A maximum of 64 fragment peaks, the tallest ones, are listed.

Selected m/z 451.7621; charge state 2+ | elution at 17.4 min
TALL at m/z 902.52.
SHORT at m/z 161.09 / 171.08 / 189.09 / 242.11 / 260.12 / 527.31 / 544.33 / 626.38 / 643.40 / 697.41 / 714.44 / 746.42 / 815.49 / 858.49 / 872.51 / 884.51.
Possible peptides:
* STAVGVRGR: 99%
Mods: none
Molecular formula: C36H67N15O12
Theoretical neutral mass: 901.5094 Da
Mass error: +0.3 ppm
Bond coverage: 4 of 8
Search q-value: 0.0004
Taxon: Homo sapiens
Observed mass: 901.510 Da
Order not fixed by the main ion series: G5-R9
Fragment assignments: 161.09 = a2; 171.08 = b2-H2O; 189.09 = b2; 242.11 = b3-H2O; 260.12 = b3; 527.31 = y5-NH3; 544.33 = y5; 626.38 = y6-NH3; 643.40 = y6; 697.41 = y7-NH3; 714.44 = y7; 815.49 = y8; 902.52 = precursor

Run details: Material from Homo sapiens was analysed. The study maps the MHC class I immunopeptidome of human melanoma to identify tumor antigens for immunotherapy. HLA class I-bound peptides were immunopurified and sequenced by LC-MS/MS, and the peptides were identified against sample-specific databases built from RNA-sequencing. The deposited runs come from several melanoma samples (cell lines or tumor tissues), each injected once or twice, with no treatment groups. Proteolytic digestion was not part of the sample preparation. Spectra were acquired on orbitrap.